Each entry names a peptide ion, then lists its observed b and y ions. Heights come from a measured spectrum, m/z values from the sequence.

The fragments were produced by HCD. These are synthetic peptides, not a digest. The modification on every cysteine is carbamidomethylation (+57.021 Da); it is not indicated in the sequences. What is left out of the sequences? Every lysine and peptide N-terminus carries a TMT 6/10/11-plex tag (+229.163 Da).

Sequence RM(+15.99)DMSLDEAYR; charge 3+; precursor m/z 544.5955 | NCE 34
  picco 175.12 int. 65 (y1+)
  picco 193.64 int. 10 (b1++)
  picco 324.67 int. 100 (b3++)
  picco 338.18 int. 6 (y2+)
  picco 390.19 int. 3 (b4++)
  picco 409.22 int. 35 (y3+)
  picco 433.71 int. 10 (b5++)
  picco 490.25 int. 3 (b6++)
  picco 538.26 int. 81 (y4+)
  picco 547.76 int. 45 (b7++)
  picco 612.28 int. 26 (b8++)
  picco 647.80 int. 29 (b9++)
  picco 653.29 int. 45 (y5+)
  picco 729.33 int. 6 (b10++)
  picco 766.37 int. 13 (y6+)
  picco 853.41 int. 19 (y7+)
  picco 984.45 int. 48 (y8+)

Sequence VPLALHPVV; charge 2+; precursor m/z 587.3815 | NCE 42
  picco 217.15 int. 13 (y2+)
  picco 314.21 int. 20 (y3+)
  picco 329.24 int. 95 (b1+)
  picco 426.29 int. 4 (b2+)
  picco 430.78 int. 6 (b6++)
  picco 451.27 int. 2 (y4+)
  picco 479.31 int. 2 (b7++)
  picco 539.38 int. 26 (b3+)
  picco 610.41 int. 100 (b4+)
  picco 723.50 int. 65 (b5+)
  picco 860.56 int. 3 (b6+)

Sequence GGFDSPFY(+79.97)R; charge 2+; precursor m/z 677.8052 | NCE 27
  picco 175.12 int. 12 (y1+)
  picco 287.19 int. 4 (b1+)
  picco 344.21 int. 3 (b2+)
  picco 418.15 int. 1 (y2+)
  picco 491.28 int. 5 (b3+)
  picco 606.31 int. 100 (b4+)
  picco 662.27 int. 9 (y4+)
  picco 693.34 int. 16 (b5+)
  picco 749.30 int. 80 (y5+)
  picco 864.33 int. 3 (y6+)
  picco 937.46 int. 7 (b7+)
  picco 1068.42 int. 3 (y8+)
  picco 1180.49 int. 6 (b8+)

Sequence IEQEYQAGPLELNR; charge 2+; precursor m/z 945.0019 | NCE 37
  picco 175.12 int. 84 (y1+)
  picco 289.16 int. 20 (y2+)
  picco 343.25 int. 99 (b1+)
  picco 402.25 int. 68 (y3+)
  picco 472.30 int. 100 (b2+)
  picco 531.29 int. 14 (y4+)
  picco 600.36 int. 51 (b3+)
  picco 644.37 int. 3 (y5+)
  picco 729.40 int. 90 (b4+)
  picco 741.43 int. 19 (y6+)
  picco 798.45 int. 35 (y7+)
  picco 869.48 int. 31 (y8+)
  picco 892.46 int. 40 (b5+)
  picco 997.54 int. 15 (y9+)
  picco 1020.52 int. 40 (b6+)
  picco 1091.56 int. 25 (b7+)
  picco 1148.58 int. 35 (b8+)
  picco 1160.61 int. 32 (y10+)
  picco 1245.63 int. 1 (b9+)
  picco 1289.65 int. 14 (y11+)
  picco 1358.72 int. 3 (b10+)
  picco 1417.71 int. 16 (y12+)
  picco 1487.76 int. 4 (b11+)
  picco 1546.75 int. 22 (y13+)
  picco 1714.88 int. 9 (b13+)

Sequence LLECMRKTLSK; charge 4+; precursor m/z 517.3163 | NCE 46
  picco 343.25 int. 100 (b1+)
  picco 376.28 int. 39 (y1+)
  picco 441.28 int. 4 (y7+++)
  picco 456.34 int. 62 (b2+)
  picco 463.31 int. 78 (y2+)
  picco 494.63 int. 5 (y8+++)
  picco 516.78 int. 9 (b6++)
  picco 517.85 int. 16 (y5++)
  picco 564.33 int. 3 (b10+++)
  picco 575.34 int. 6 (y10+++)
  picco 576.39 int. 33 (y3+)
  picco 585.38 int. 71 (b3+)
  picco 677.44 int. 30 (y4+)
  picco 741.44 int. 5 (y8++)
  picco 745.41 int. 31 (b4+)
  picco 805.96 int. 5 (y9++)
  picco 862.50 int. 7 (y10++)
  picco 1032.55 int. 8 (b6+)

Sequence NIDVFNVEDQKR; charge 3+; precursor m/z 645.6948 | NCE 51
  picco 175.12 int. 33 (y1+)
  picco 330.72 int. 5 (y3++)
  picco 344.21 int. 41 (b1+)
  picco 388.23 int. 1 (y4++)
  picco 457.30 int. 13 (b2+)
  picco 532.38 int. 1 (y2+)
  picco 572.32 int. 100 (b3+)
  picco 660.44 int. 7 (y3+)
  picco 671.39 int. 18 (b4+)
  picco 775.46 int. 2 (y4+)
  picco 818.46 int. 6 (b5+)
  picco 904.50 int. 2 (y5+)
  picco 932.50 int. 4 (b6+)